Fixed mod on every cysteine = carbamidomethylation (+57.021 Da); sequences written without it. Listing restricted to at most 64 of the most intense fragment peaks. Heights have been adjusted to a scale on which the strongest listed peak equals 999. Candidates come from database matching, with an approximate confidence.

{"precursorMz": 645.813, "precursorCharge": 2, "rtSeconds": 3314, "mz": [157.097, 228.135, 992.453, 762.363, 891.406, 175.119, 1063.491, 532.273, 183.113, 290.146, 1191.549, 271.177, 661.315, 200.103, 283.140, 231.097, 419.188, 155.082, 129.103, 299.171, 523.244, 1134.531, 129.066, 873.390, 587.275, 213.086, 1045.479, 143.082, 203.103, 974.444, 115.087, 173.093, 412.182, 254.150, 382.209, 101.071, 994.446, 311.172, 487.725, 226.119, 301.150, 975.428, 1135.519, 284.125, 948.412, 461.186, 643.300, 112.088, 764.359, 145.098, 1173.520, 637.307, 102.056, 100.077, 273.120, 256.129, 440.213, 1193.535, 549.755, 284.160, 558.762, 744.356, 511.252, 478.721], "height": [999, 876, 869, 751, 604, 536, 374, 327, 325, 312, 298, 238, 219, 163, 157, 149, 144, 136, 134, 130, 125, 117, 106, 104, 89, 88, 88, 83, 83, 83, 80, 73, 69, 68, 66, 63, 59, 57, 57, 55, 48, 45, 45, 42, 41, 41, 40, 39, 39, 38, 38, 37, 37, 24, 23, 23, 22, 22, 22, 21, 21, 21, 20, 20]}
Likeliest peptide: VGAATETELEDR
Match confidence: very high
Modified residues: none
Calculated mass: 1289.6099 Da
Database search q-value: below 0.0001
Measured neutral mass: 1289.611 Da
Peak assignments: 157.097 [b2]; 228.135 [b3]; 992.453 [y8]; 762.363 [y6]; 891.406 [y7]; 175.119 [y1]; 1063.491 [y9]; 532.273 [y4]; 290.146 [y2]; 1191.549 [y11]; 271.177 [a4]; 661.315 [y5]; 200.103 [int. GAA]; 231.097 [int. TE]; 419.188 [y3]; 155.082 [int. AT-18]; 129.103 [a2]; 299.171 [b4]; 523.244 [y9-18^2]; 1134.531 [y10]; 129.066 [int. GA]; 873.390 [y7-18]; 587.275 [y11-18^2]; 213.086 [int. TE-18]; 1045.479 [y9-18]; 143.082 [int. AA]; 203.103 [int. TE-28]; 974.444 [y8-18]; 115.087 [int. AA-28]; 173.093 [int. AT]; 382.209 [b5-18]; 101.071 [int. GA-28]; 487.725 [y8-18^2]; 301.150 [int. GAAT]; 975.428 [y8-17]; 461.186 [int. TETE]; 643.300 [y5-18]; 112.088 [imm. R-17]; 145.098 [int. AT-28]; 102.056 [imm. E]; 273.120 [y2-17]; 558.762 [y10-18^2]; 744.356 [y6-18]; 511.252 [b6-18]

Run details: The specimen is from Glycine max. Sample conditions: material: leaf; setting: growth chamber, vermiculite; time: 28 days after planting. The digest was prepared with trypsin. Mass spectrometer: Q Exactive HF.